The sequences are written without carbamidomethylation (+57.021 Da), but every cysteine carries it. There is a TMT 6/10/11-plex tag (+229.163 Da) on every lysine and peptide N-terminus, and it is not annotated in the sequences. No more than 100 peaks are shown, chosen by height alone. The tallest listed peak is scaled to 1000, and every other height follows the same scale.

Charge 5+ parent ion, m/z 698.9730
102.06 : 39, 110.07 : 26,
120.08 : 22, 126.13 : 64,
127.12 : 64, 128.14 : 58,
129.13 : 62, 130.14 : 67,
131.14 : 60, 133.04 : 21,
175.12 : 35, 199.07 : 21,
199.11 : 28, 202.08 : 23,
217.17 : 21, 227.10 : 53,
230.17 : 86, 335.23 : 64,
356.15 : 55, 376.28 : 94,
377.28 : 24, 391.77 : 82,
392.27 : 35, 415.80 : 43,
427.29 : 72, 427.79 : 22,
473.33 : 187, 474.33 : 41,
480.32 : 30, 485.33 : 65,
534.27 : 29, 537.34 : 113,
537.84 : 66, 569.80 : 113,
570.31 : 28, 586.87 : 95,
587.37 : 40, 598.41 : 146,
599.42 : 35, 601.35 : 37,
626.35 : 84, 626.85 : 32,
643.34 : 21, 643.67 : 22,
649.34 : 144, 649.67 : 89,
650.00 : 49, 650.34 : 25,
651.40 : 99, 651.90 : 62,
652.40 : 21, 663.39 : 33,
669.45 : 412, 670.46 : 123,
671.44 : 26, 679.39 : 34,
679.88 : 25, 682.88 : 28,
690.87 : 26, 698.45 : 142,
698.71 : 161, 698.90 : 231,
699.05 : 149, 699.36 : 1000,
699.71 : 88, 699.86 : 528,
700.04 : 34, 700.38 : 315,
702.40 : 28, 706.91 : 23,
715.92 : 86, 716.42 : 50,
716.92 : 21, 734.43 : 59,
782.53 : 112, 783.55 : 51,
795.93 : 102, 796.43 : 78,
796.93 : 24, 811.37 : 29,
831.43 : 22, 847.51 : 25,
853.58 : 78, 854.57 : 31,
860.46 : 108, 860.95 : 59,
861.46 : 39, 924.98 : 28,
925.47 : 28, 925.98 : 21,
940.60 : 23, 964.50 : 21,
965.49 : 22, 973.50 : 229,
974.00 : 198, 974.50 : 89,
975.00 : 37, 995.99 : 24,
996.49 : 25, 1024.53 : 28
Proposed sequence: LAALALASSENSSTPEECEEVNEKPK
Confidence in the match: high
Mods: only the fixed ones
Precursor mass error: +4.8 ppm
Share of listed intensity explained: 51%
Bonds covered: 18 of 25
Observed mass: 3489.829 Da
Peak labels:
m/z 669.45: b5
m/z 973.50: y12 2+
m/z 974.00: y12 2+ isotope
m/z 473.33: y2
m/z 598.41: b4
m/z 649.34: y12 3+
m/z 670.46: b5 isotope
m/z 537.34: y5 2+
m/z 782.53: b6
m/z 860.46: y10 2+
m/z 795.93: y9 2+
m/z 651.40: y7 2+
m/z 586.87: y6 2+
m/z 376.28: y1
m/z 649.67: y12 3+ isotope
m/z 974.50: y12 2+ 2nd isotope
m/z 715.92: y8 2+
m/z 230.17: tag ion
m/z 796.43: y9 2+ isotope
m/z 853.58: b7
m/z 130.14: reporter ion
m/z 537.84: y5 2+ isotope
m/z 485.33: b3
m/z 127.12: reporter ion
m/z 126.13: reporter ion
m/z 129.13: reporter ion
m/z 651.90: y7 2+ isotope
m/z 131.14: reporter ion
m/z 860.95: y10 2+ isotope
m/z 128.14: reporter ion
m/z 356.15: int. PEE
m/z 227.10: int. PE
m/z 783.55: b6 isotope
m/z 716.42: y8 2+ isotope
m/z 650.00: y12 3+ 2nd isotope
m/z 415.80: y3 2+
m/z 474.33: y2 isotope
m/z 587.37: y6 2+ isotope
m/z 102.06: imm. E
m/z 861.46: y10 2+ 2nd isotope
m/z 601.35: int. NEK
m/z 975.00: y12 2+ 3rd isotope
m/z 599.42: b4 isotope
m/z 480.32: y4 2+
m/z 199.11: int. TP
m/z 924.98: y11 2+
m/z 796.93: y9 2+ 2nd isotope
m/z 377.28: y1 isotope
m/z 940.60: b8
m/z 202.08: int. NS
m/z 706.91: y8-H2O 2+
m/z 133.04: imm. C(cam)
m/z 716.92: y8 2+ 2nd isotope
m/z 652.40: y7 2+ 2nd isotope
m/z 964.50: y12-H2O 2+

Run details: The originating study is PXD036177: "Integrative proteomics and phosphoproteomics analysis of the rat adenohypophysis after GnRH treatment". The biological material was derived from Rattus norvegicus. Recorded for this sample: material: adenohypophysis; multiplexed conditions: negative control and GnRH (gonadorelin) treated. For digestion, trypsin was used. The peptide ions were fragmented by HCD; the mass spectrometer was Q Exactive HF.